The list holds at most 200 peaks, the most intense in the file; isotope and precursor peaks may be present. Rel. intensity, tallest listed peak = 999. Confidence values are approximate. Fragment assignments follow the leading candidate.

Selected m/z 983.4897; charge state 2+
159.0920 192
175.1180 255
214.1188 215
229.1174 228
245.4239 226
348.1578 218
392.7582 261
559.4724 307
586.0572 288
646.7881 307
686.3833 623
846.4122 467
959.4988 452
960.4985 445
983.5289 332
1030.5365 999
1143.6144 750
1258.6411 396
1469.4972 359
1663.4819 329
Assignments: 175.1180: y(1) | 214.1188: b(3) | 229.1174: DI internal | 348.1578: AEF internal | 686.3833: y(6) | 846.4122: y(7) | 959.4988: y(8) | 960.4985: y(8) 13C | 1030.5365: y(9) | 1143.6144: y(10) | 1258.6411: y(11)
Peptide call: AAAEFFADIALC[Carbamidomethyl]PLEATR
Certainty: very likely, 90%
Mods: carbamidomethylation on C12 | Mass error: -0.9 ppm | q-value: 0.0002 | Protein: Mitochondrial phosphate carrier protein (MMYC01_208974, A0A175VVD3) | Position in protein: 134-151 | Order taken from the database: E4-A7, P13-T17

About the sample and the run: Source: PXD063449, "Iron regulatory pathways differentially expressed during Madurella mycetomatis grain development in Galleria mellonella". The material is from Madurella mycetomatis. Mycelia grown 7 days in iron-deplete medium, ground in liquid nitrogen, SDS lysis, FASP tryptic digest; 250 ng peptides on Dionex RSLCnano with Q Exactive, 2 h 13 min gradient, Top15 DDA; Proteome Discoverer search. Conditions of this sample: strain: MM55; material: mycelia; treatment: iron limitation; time: 7 days; medium: iron-deplete yeast nitrogen base with glucose and glutamine, pH 6.5; extract: SDS lysate, FASP tryptic digest. The protease here was trypsin. Setup: Q Exactive, HCD.